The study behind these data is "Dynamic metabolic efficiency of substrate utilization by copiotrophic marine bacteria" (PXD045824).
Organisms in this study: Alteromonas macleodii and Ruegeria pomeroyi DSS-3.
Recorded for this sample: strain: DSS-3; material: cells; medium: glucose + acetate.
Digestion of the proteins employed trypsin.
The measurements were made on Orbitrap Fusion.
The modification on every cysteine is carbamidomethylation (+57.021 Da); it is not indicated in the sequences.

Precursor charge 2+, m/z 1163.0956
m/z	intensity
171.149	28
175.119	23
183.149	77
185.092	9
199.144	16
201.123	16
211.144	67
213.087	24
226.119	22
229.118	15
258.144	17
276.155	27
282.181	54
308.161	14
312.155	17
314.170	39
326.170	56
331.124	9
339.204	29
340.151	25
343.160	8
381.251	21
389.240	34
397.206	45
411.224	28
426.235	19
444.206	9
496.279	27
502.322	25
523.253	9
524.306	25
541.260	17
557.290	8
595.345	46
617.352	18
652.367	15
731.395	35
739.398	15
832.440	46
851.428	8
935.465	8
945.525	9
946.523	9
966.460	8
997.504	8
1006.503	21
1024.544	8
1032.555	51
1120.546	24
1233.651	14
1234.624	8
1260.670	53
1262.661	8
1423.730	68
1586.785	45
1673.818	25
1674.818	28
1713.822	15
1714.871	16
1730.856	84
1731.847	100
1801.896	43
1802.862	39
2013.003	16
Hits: {"VVDPLAGSYYVESLTNDLIEK": 0.99}
Error: -0.9 ppm; Backbone bonds with an ion: 17 of 20; From protein: Methylmalonyl-CoA mutase (SPO1105, Q5LUE9); Taxon: Ruegeria pomeroyi; Precursor neutral mass: 2324.177 Da; Order not shown by the fragments: V11-E12, E20-K21
Fragment assignments:
171.149	28	a2
175.119	23	none
183.149	77	PL-CO internal
185.092	9	DP-CO internal
199.144	16	b2
201.123	16	SL internal
211.144	67	PL internal
213.087	24	DP internal
226.119	22	none
229.118	15	VE internal
258.144	17	y2-H2O
276.155	27	y2
282.181	54	PLA internal
308.161	14	none
312.155	17	VDP internal
314.170	39	b3
326.170	56	DPL internal
331.124	9	TND internal
339.204	29	PLAG internal
340.151	25	none
343.160	8	NDL internal
381.251	21	none
389.240	34	y3
397.206	45	DPLA internal
411.224	28	b4
426.235	19	PLAGS internal
444.206	9	LTND internal
496.279	27	none
502.322	25	y4
523.253	9	none
524.306	25	b5
541.260	17	none
557.290	8	none
595.345	46	b6
617.352	18	y5
652.367	15	b7
731.395	35	y6
739.398	15	b8
832.440	46	y7
851.428	8	none
935.465	8	none
945.525	9	y8
946.523	9	y8 isotope
966.460	8	none
997.504	8	y18-H2O++
1006.503	21	y18++
1024.544	8	none
1032.555	51	y9
1120.546	24	none
1233.651	14	none
1234.624	8	none
1260.670	53	y11
1262.661	8	none
1423.730	68	y12
1586.785	45	y13
1673.818	25	y14
1674.818	28	y14 isotope
1713.822	15	y15-NH3
1714.871	16	none
1730.856	84	y15
1731.847	100	y15 isotope
1801.896	43	y16
1802.862	39	none
2013.003	16	none